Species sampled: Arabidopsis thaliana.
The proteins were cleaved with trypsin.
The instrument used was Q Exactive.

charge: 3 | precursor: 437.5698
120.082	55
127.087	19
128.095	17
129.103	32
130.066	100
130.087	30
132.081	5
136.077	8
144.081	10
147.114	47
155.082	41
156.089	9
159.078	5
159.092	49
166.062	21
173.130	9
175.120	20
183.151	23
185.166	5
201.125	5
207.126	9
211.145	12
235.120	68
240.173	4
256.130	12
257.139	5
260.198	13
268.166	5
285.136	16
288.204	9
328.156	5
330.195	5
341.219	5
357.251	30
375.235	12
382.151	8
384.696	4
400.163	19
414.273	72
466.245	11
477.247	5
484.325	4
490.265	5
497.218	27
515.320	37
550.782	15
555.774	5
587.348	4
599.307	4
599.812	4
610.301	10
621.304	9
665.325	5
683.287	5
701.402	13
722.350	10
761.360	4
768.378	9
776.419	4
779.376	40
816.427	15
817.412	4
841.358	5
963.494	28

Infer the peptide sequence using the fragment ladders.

The precursor, m/z 437.5698 with charge state 3+, has neutral mass 1309.688 Da.

Stepping through the y ions from the C-terminus, beginning from water plus a proton (19.018):
y1 147.114: +128.096 = K
y2 260.198: +113.084 = L/I
y3 357.251: +97.053 = P
y4 414.273: +57.022 = G
y5 515.320: +101.047 = T
y6 701.402: +186.082 = W
y7 816.427: +115.025 = D
y8 963.494: +147.067 = F
Remaining mass between the last y ion and MH+: 347.20 = a stretch of undetermined residues

b-ion ladder, read starting at the N-terminus, from a single proton (1.007):
b2 211.145: +210.138 = possibly L/I + P
b 610.301: +399.156 = a stretch of undetermined residues

Joining the ladders at b 211.145 and y 963.494: 137.06 = H

Partial sequence: [gap 210.138]HFDWTGPLK. L stands for leucine or isoleucine, which have the same mass.

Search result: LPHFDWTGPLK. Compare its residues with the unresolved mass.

The gap of 210.138 is LP, calculated 210.137.
The whole peptide comes to 1309.682 Da, against 1309.688 measured.

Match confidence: secure
Peak annotations:
| m/z | ion |
|---|---|
| 147.114 | y1 |
| 260.198 | y2 |
| 357.251 | y3 |
| 414.273 | y4 |
| 515.320 | y5 |
| 701.402 | y6 |
| 816.427 | y7 |
| 963.494 | y8 |
| 550.782 | y9^2+ |
| 599.307 | y10^2+ |
| 211.145 | b2 |
| 610.301 | b5 |
| 129.103 | y1-18 |
| 130.087 | y1-17 |
| 330.195 | b3-18 |
| 183.151 | a2 |
| 127.087 | int. GP-28 |
| 155.082 | int. GP |
| 159.078 | int. TG |
| 207.126 | int. PH-28 |
| 235.120 | int. PH |
| 256.130 | int. TGP |
| 257.139 | int. HF-28 |
| 268.166 | int. GPL |
| 285.136 | int. HF |
| 400.163 | int. HFD |
| 497.218 | int. PHFD |
| 120.082 | Imm-F |
| 159.092 | Imm-W |
| 599.812 | y10^2+ iso1 |